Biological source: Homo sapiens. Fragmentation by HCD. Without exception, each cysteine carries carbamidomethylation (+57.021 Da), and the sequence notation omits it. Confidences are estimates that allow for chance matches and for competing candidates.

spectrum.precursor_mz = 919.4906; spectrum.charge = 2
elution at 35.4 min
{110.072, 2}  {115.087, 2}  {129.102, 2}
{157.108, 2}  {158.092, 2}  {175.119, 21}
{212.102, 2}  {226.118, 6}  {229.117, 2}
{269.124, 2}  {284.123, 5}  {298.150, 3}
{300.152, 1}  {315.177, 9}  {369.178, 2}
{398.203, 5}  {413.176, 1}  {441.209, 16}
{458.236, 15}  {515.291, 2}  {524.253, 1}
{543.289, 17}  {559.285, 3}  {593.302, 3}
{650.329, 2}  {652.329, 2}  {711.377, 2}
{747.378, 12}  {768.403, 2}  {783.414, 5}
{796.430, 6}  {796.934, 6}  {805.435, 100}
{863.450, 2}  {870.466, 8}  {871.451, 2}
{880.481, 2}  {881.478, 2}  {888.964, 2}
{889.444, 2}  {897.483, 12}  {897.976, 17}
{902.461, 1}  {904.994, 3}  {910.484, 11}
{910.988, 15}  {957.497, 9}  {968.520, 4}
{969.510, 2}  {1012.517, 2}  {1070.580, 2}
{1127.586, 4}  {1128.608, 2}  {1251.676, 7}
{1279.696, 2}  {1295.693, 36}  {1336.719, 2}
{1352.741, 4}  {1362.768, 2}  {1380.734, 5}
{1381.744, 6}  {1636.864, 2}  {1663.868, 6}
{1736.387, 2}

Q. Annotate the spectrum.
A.
y1: 175.119
y4: 458.236
y5: 559.285
y8: 870.466
y9: 957.497
y10: 1070.580
y11: 1127.586
y13: 1295.693
y16 2+: 805.435
b2: 229.117
b3: 300.152
b5: 543.289
b7: 711.377
b8: 768.403
b9: 881.478
b10: 968.520
b13: 1279.696
b14: 1380.734
b17: 1663.868
y1-H2O: 157.108
y1-NH3: 158.092
y4-NH3: 441.209
y16-H2O 2+: 796.430
y16-NH3 2+: 796.934
b4-H2O: 369.178
a5: 515.291
precursor-H2O 2+: 910.484
precursor-NH3 2+: 910.988
internal PAG: 226.118
internal PGE: 284.123
internal ASR: 315.177
b14 iso1: 1381.744

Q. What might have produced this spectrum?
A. LDASRPAGLSPTLTPGER
ID confidence: firm, 99%

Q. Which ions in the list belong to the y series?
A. y1, y4, y5, y8, y9, y10, y11, y13 and y16.

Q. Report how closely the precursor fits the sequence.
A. The deviation from the calculated m/z of 919.4920 is -1.5 ppm.